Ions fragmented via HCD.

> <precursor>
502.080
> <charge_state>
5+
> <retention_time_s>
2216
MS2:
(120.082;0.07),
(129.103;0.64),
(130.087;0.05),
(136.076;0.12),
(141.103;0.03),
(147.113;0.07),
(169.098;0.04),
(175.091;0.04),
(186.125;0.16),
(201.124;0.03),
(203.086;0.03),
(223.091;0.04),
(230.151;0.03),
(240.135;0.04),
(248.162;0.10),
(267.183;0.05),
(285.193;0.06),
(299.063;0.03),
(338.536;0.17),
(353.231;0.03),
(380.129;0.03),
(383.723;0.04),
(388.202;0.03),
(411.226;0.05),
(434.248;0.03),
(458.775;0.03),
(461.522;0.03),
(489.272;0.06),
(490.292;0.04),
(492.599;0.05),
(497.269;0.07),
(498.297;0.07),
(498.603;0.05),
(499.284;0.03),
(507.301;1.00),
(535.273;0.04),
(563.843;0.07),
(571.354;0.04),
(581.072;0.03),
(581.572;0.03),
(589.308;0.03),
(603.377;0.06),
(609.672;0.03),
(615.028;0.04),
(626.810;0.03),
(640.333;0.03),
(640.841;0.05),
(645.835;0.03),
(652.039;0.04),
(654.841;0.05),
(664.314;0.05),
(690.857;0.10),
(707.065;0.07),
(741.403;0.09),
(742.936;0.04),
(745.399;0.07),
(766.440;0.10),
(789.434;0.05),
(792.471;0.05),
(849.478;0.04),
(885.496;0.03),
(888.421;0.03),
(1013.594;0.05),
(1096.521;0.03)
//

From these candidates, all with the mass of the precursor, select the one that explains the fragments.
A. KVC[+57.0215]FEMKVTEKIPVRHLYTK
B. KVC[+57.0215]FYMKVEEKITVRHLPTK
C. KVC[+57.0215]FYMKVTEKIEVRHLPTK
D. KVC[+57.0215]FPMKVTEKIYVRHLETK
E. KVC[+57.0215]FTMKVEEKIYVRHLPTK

Answer: A

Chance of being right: 99%
Ions assigned:
* 147.113 = y1
* 248.162 = y2
* 411.226 = y3
* 458.775 = y7++
* 1013.594 = y8
* 507.301 = y8++
* 338.536 = y8+++
* 563.843 = y9++
* 742.936 = y12++
* 792.471 = y13++
* 615.028 = y15+++
* 707.065 = y17+++
* 388.202 = b3
* 535.273 = b4
* 664.314 = b5
* 626.810 = b10++
* 690.857 = b11++
* 498.603 = b12+++
* 129.103 = y1-H2O
* 130.087 = y1-NH3
* 230.151 = y2-H2O
* 498.297 = y8-H2O++
* 201.124 = VT internal
* 353.231 = PVR internal
* 490.292 = PVRH internal
* 603.377 = PVRHL internal
* 766.440 = PVRHLY internal
* 120.082 = F immonium
* 136.076 = Y immonium